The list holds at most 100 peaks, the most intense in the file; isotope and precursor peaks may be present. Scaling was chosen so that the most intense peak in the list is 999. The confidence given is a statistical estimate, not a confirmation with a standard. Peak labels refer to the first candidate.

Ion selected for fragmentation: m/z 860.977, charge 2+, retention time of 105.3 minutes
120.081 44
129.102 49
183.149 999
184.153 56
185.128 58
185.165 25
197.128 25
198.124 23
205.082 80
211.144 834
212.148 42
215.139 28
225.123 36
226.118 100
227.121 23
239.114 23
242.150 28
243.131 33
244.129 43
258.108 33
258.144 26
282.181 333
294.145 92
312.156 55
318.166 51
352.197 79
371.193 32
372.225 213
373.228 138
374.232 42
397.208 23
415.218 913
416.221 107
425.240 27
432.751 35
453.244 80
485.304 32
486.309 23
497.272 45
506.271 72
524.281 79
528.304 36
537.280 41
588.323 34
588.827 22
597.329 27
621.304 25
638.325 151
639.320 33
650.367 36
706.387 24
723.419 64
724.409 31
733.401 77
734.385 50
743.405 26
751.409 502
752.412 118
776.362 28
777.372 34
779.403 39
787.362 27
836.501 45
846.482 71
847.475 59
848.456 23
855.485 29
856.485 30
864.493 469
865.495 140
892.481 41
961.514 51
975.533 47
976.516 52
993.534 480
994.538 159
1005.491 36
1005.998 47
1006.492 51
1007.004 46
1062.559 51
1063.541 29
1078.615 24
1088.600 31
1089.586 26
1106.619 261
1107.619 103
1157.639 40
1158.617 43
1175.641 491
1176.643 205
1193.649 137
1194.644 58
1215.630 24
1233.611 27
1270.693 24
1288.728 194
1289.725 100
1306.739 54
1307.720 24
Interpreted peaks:
mz,ion
205.08,y2 +AD
318.17,y3 +I
415.22,y4 +P
528.30,y5 +I
215.14,b2 +TL
352.20,b3 +H
453.24,b4 +T
524.28,b5 +A
638.33,b6 +N
751.41,b7 +L
864.49,b8 +I
432.75,b8^2
993.53,b9 +E
497.27,b9^2
1106.62,b10 +I
1193.65,b11 +S
597.33,b11^2
1306.74,b12 +I
397.21,y4-H2O
197.13,b2-H2O
506.27,b5-H2O
621.30,b6-NH3
733.40,b7-H2O
734.39,b7-NH3
846.48,b8-H2O
975.53,b9-H2O
976.52,b9-NH3
1088.60,b10-H2O
1089.59,b10-NH3
1175.64,b11-H2O
588.32,b11-H2O^2
1288.73,b12-H2O
723.42,a7
836.50,a8
183.15,internal IP-CO
185.13,internal IA
211.14,internal IP
239.11,internal HT
282.18,internal PIA
184.15,internal IP-CO 13C
212.15,internal IP 13C
416.22,y4 13C
588.83,b11-H2O^2 13C
752.41,b7 13C
865.50,b8 13C
994.54,b9 13C
1107.62,b10 13C
1176.64,b11-H2O 13C
1194.64,b11 13C
1289.73,b12-H2O 13C
Sequence: TLHTANLIEISIPIAD (99%)
Formula: C77H129N19O25
Calculated mass: 1719.9407 Da
Share of listed intensity explained: 79%
Cleavages seen: 13 of 15
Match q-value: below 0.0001
Protein: DUF1827 family protein (IGS65_005145, A0AAX1JZI8)
Residues: 85-100
Neutral mass: 1719.939 Da

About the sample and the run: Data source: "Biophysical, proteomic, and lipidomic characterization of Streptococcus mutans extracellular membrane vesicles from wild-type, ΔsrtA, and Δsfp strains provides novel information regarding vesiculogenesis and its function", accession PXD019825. The sample comes from Streptococcus mutans serotype C. Bligh and Dyer protein extraction, trypsin/Lys-C digestion, nanoLC on C18 with a 260 min gradient, Q Exactive HF Orbitrap, label-free, data-dependent acquisition. Sample conditions: material: cytoplasmic membrane; medium: Terleckyj defined medium; genotype: sfp deletion. Proteins were digested with trypsin. Acquisition was done on Q Exactive HF.